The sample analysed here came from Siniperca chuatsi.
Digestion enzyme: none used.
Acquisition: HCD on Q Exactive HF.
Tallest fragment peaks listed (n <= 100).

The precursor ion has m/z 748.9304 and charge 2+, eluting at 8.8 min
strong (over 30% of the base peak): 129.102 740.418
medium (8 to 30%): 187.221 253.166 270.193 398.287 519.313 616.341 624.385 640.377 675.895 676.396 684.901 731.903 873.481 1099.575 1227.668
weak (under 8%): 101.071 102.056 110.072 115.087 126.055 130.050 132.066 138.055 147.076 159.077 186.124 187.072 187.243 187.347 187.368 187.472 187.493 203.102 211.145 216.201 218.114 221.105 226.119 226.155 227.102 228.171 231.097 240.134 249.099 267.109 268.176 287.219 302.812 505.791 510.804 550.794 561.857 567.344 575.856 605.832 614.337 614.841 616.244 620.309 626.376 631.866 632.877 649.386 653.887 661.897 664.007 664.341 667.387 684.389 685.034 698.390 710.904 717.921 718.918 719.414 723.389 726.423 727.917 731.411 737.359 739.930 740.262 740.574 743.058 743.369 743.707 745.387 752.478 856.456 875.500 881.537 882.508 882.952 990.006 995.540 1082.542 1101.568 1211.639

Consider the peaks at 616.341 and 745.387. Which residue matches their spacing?
The gap amounts to 129.046; the matching residue is glutamate (E) at residue mass 129.043.

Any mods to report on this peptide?
Modifications to report: none.

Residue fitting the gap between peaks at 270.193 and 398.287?
Gap of 128.094 observed, consistent with residue mass 128.095 for lysine (K).

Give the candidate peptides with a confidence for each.
#1 LRKPEKERIEAQ, firm

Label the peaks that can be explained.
[(101.071, "immonium Q"), (102.056, "immonium E"), (130.050, "y1-NH3"), (147.076, "y1"), (218.114, "y2"), (226.155, "int. KP"), (227.102, "int. PE"), (253.166, "b2-NH3"), (270.193, "b2"), (398.287, "b3"), (510.804, "b8-NH3++"), (519.313, "b8++"), (567.344, "b9-NH3++"), (575.856, "b9++"), (614.337, "y10++"), (614.841, "y10++ M+1"), (616.341, "y5"), (624.385, "b5"), (631.866, "b10-NH3++"), (640.377, "b10++"), (667.387, "b11-NH3++"), (675.895, "b11++"), (676.396, "b11++ M+1"), (739.930, "prec-H2O++"), (740.418, "prec-NH3++"), (745.387, "y6"), (752.478, "b6"), (856.456, "y7-NH3"), (873.481, "y7"), (1082.542, "y9-NH3"), (1099.575, "y9"), (1227.668, "y10")]

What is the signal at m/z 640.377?
What appears at m/z 640.377 is b10++, namely the first 10 residues (LRKPEKERIE), charge 2+.

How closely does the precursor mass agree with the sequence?
Theoretical m/z = 748.9308, thus error = -0.6 ppm.

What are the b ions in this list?
b2, b3, b5, b6, b8, b9, b10 and b11.

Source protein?
Fast skeletal muscle myosin heavy chain isoform 2 (G0YU49), residues 17 to 28; it is shared, with other genes numbering 3.